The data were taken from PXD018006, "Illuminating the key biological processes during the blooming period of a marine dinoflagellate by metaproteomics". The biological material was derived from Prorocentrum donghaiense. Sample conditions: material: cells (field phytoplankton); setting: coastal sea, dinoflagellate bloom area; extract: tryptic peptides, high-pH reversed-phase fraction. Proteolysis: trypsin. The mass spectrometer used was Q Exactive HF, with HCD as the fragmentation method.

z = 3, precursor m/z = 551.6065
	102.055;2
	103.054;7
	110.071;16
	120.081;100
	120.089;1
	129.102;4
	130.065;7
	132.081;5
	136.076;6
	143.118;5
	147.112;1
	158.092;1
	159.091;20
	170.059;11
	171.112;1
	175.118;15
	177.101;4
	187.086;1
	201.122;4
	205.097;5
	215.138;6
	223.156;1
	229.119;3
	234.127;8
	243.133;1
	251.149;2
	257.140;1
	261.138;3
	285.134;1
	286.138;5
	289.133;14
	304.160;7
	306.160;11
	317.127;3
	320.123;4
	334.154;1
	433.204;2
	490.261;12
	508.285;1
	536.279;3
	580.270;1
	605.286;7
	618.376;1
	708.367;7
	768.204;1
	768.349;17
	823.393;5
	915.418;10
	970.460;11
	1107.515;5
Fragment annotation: y_1 +R (175.118) | y_2 +E (304.160) | y_4 +FE (580.270) | y_5 +K (708.367) | y_6 +D (823.393) | y_7 +F (970.460) | y_8 +H (1107.515) | b_2 +FG (205.097) | b_3 +D (320.123) | b_4 +L (433.204) | y_1-NH3 (158.092) | b_2-H2O (187.086) | a_2 (177.101) | internal-DL-CO (201.122) | internal-LH-CO (223.156) | internal-DL (229.119) | internal-LH (251.149) | internal-HF-CO (257.140) | internal-HF (285.134) | internal-GDL (286.138) | imm(E) (102.055) | imm(H) (110.071) | imm(F) (120.081)
Candidate: FGDLLHFDKFEER (confidence 0.99)
Modified residues: none
Error: -1.1 ppm
Backbone bonds with an ion: 10 of 12
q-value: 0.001
Observed mass: 1651.798 Da